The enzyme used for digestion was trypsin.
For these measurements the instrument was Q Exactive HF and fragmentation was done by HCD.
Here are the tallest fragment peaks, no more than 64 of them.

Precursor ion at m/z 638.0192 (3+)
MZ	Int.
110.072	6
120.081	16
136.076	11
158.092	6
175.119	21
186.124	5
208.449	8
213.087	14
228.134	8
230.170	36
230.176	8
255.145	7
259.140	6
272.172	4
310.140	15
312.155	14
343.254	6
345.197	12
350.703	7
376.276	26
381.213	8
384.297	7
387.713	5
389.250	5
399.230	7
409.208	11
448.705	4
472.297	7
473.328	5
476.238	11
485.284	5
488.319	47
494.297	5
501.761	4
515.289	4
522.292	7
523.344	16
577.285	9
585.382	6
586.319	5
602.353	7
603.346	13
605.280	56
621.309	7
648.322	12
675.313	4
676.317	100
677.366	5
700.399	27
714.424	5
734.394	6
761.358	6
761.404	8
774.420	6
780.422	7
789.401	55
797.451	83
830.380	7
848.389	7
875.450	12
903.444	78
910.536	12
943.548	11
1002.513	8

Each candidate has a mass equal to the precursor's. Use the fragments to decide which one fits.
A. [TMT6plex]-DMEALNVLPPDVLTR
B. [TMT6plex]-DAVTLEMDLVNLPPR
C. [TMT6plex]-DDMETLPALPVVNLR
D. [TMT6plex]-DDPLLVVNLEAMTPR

A fits best.

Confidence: secure
Identified fragments:
y1	175.12
y3	389.25
y4	488.32
y5	603.35
y6	700.40
y6 2+	350.70
y7	797.45
y7 2+	399.23
y8	910.54
b1	345.20
b2	476.24
b3	605.28
b4	676.32
b5	789.40
b6	903.44
b7	1002.51
y1-NH3	158.09
y2-NH3	259.14
y3-H2O 2+	186.12
y5-NH3	586.32
y7-NH3	780.42
a3	577.29
a4	648.32
a5	761.40
a6	875.45
internal PD	213.09
internal LN	228.13
internal PPD	310.14
internal PDV	312.16
internal PPDV	409.21
internal PPDVL	522.29
whole tag	230.17